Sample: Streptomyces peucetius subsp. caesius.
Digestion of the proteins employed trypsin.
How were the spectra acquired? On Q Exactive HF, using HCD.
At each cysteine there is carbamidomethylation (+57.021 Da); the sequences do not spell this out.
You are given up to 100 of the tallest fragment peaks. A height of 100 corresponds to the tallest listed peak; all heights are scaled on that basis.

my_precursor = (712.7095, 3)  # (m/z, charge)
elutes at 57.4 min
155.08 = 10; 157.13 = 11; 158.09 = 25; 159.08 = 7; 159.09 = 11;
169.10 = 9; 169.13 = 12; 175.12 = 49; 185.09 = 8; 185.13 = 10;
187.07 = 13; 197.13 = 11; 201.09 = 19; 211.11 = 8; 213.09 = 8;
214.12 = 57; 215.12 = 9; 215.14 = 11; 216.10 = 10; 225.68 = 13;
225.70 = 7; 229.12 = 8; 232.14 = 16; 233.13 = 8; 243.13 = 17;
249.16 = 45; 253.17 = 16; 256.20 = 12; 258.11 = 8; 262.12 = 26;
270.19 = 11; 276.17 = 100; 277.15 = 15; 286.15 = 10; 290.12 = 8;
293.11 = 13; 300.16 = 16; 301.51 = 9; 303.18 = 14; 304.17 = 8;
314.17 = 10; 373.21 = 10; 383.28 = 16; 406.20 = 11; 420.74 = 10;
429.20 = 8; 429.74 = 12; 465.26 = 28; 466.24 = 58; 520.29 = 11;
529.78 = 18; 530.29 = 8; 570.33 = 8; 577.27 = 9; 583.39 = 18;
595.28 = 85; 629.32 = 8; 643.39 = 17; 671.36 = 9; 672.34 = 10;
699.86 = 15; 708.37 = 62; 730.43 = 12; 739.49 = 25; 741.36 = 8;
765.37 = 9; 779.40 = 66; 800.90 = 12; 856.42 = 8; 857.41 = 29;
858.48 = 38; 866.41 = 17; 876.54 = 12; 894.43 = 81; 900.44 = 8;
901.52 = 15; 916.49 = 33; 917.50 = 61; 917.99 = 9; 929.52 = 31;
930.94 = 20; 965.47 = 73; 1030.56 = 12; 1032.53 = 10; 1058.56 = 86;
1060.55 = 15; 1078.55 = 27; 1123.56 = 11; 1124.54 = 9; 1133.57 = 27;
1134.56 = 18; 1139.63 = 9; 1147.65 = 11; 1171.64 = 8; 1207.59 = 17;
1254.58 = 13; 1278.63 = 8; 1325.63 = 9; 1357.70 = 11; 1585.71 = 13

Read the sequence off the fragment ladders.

In neutral form, the 3+ precursor at m/z 712.7095 has a mass of 2135.107 Da.

y ions in order from the C-terminus, measured from water plus a proton (19.018):
y1 175.12: +156.10 = R
y2 232.14: +57.02 = G
y3 303.18: +71.04 = A
y4 466.24: +163.06 = Y
y5 595.28: +129.04 = E
y6 708.37: +113.09 = L/I
y7 779.40: +71.03 = A
y8 894.43: +115.03 = D
y9 965.47: +71.04 = A
y10 1078.55: +113.08 = L/I
y11 1207.59: +129.04 = E
y12 1278.63: +71.04 = A
Subtracting the last y ion from MH+: 857.48 = a gap that this step does not resolve

b ladder from the N-terminus, baseline proton = 1.007:
b2 270.19: +269.18 = possibly L/I + R
b3 383.28: +113.09 = L/I
b5 643.39: +260.11 = possibly L/I + M(+15.99), or P + Y
b6 730.43: +87.04 = S
b7 858.48: +128.05 = Q
b8 929.52: +71.04 = A
b9 1058.56: +129.04 = E
b10 1171.64: +113.08 = L/I
b? 1357.70: +186.06 = possibly W, or A + D, or E + G

The steps fix [269.18 Da]L[260.11 Da]SQAELADALEYAGR, where a mass stands for residues that they leave open. L = Leu or Ile.

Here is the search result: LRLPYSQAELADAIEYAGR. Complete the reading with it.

The gap of 269.18 is LR, calculated 269.185.
The gap of 260.11 is PY, calculated 260.116.
Whole peptide: calculated 2135.101 Da, measured 2135.107.

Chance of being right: 99%
Explained peaks: LA-CO internal at 157.13, y1-NH3 at 158.09, AD-CO internal at 159.08, y1 at 175.12, LA internal at 185.13, AD internal at 187.07, AE internal at 201.09, EL-CO internal at 215.14, SQ internal at 216.10, y2 at 232.14, EL internal at 243.13, b2-NH3 at 253.17, ADA internal at 258.11, b2 at 270.19, y3-NH3 at 286.15, EY internal at 293.11, LAD internal at 300.16, y3 at 303.18, AEL internal at 314.17, b3 at 383.28, IEY internal at 406.20, b7-H2O²⁺ at 420.74, ELAD internal at 429.20, b7²⁺ at 429.74, b8²⁺ at 465.26, y4 at 466.24, b9²⁺ at 529.78, y5-H2O at 577.27, y5 at 595.28, b5 at 643.39, y6 at 708.37, b6 at 730.43, y7 at 779.40, b7 at 858.48, y8 at 894.43, a8 at 901.52, b8 at 929.52, y9 at 965.47, a9 at 1030.56, b9 at 1058.56, y10-H2O at 1060.55, y10 at 1078.55, b10 at 1171.64, y11 at 1207.59, y12 at 1278.63, b12 at 1357.70